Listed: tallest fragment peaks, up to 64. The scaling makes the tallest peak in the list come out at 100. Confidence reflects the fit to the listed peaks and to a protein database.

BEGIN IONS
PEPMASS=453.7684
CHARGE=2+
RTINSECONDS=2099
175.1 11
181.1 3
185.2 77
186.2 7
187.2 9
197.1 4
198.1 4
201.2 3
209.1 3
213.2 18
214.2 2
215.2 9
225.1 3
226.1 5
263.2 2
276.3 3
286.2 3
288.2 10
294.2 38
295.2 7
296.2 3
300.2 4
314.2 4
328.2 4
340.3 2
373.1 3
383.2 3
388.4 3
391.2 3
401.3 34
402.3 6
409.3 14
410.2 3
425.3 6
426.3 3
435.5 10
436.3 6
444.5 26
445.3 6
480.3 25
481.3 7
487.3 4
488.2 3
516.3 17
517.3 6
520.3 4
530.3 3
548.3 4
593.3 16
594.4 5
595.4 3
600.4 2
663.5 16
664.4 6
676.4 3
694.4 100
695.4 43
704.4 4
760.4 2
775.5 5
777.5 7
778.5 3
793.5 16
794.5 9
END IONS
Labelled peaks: y2 294.2; y3 409.3; y4 480.3; y5 593.3; y6 694.4; y7 793.5; b2 213.2; b3 314.2; b7 760.4; y2-18 276.3; y5-18(2+) 288.2; y6-18 676.4; y7-18 775.5; a2 185.2; a3 286.2; y3 M+1 410.2; y4 M+1 481.3; y5 M+1 594.4; y6 M+1 695.4; y7 M+1 794.5
Shortlist:
* LVTLADFK | 0.99
Modified residues: none
Chemical formula: C43H71N9O12
Theoretical neutral mass: 905.5222 Da
Precursor error: +0.0 ppm
Share of listed intensity explained: 59%
Backbone bonds with an ion: 7 of 7
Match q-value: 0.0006
Order taken from the database: none

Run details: Recorded for this sample: organism: enrichment culture (Acetobacterium wieringae and Comamonas sp.); material: cells; medium: H2/bicarbonate minimal medium; treatment: no isoprene; time: 10 days. Proteins were subjected to digestion with trypsin. MS/MS on Orbitrap Fusion Lumos, fragmentation by HCD. MS2 resolution: low (0.5 m/z tolerance).